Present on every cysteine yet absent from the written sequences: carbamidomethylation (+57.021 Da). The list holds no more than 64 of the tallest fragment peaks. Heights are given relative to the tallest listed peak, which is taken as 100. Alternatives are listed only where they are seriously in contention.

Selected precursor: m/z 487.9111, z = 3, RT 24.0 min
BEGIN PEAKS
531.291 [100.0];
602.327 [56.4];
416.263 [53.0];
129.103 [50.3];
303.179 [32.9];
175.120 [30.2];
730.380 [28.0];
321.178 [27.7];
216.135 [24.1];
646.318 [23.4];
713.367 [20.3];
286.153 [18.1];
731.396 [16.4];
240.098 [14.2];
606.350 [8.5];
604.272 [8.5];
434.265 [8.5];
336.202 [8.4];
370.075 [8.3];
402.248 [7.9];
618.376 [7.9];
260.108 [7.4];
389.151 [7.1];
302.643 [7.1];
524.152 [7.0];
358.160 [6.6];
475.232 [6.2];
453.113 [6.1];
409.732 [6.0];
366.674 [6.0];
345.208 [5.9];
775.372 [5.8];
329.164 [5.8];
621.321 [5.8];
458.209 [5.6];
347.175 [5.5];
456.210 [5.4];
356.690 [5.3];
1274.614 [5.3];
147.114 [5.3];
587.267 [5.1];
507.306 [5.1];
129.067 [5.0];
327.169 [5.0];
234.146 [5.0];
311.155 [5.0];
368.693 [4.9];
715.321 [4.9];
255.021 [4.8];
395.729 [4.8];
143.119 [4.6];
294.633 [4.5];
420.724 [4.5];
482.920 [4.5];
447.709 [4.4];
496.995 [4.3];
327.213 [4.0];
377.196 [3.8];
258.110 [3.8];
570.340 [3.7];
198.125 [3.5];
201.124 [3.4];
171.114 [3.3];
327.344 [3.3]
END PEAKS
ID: SKMQEQQADLQR (prob. 99%)
Modified residues: none
Formula: C58H100N20O22S
Calculated mass: 1460.7042 Da
Mass error: +5.0 ppm
Protein's organism: Homo sapiens
Marked peaks: y1 (175.120) | b2-H2O (198.125) | b2 (216.135) | int QE-H2O (240.098) | int QE (258.110) | int MQ (260.108) | y2-NH3 (286.153) | b5^2 (302.643) | y2 (303.179) | b3-H2O (329.164) | b3 (347.175) | y6-H2O^2 (356.690) | b6-NH3^2 (358.160) | b6^2 (366.674) | int MQE (389.151) | y3 (416.263) | y7-H2O^2 (420.724) | b4-NH3 (458.209) | b4 (475.232) | y4 (531.291) | y5 (602.327) | b5 (604.272) | y6 (730.380)

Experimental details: Taxonomy: Homo sapiens. Protease for the digest: trypsin. The spectra were recorded with HCD fragmentation.